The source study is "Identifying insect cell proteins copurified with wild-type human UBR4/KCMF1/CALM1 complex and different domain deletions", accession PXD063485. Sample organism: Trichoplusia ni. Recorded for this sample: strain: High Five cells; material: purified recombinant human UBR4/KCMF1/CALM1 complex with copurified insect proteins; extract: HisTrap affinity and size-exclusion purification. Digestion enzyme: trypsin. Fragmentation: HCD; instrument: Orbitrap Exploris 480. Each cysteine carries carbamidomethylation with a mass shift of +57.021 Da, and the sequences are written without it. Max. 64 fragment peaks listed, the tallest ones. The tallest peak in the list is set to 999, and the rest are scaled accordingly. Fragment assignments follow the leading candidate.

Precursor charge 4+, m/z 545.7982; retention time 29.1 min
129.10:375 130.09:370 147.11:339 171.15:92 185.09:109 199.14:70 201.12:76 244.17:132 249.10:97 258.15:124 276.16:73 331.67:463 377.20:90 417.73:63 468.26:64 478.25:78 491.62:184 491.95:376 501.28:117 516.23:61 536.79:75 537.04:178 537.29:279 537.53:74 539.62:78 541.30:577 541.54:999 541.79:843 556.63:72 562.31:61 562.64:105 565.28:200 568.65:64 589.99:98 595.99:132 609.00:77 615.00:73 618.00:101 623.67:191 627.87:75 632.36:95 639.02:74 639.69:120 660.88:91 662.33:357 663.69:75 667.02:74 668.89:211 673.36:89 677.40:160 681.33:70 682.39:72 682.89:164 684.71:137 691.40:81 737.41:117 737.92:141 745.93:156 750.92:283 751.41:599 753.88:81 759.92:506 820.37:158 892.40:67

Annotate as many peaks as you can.
129.10 → y1-H2O
130.09 → y1-NH3
147.11 → y1
185.09 → internal-PS
249.10 → b2-NH3
258.15 → y2-H2O
276.16 → y2
331.67 → y6++
377.20 → y3
478.25 → y4
516.23 → internal-PSTTE
541.30 → precursor-H2O++++
541.54 → precursor-NH3++++
541.79 → precursor-NH3++++ isotope
565.28 → y5
632.36 → b11-NH3++
639.02 → y17+++
662.33 → y6
682.39 → b12-H2O++
682.89 → b12-NH3++
684.71 → y18+++
691.40 → b12++
750.92 → b13-H2O++
751.41 → b13-NH3++
759.92 → b13++

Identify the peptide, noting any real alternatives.
QHVRPAPPRLQTHPSTTEK (prob. 0.99)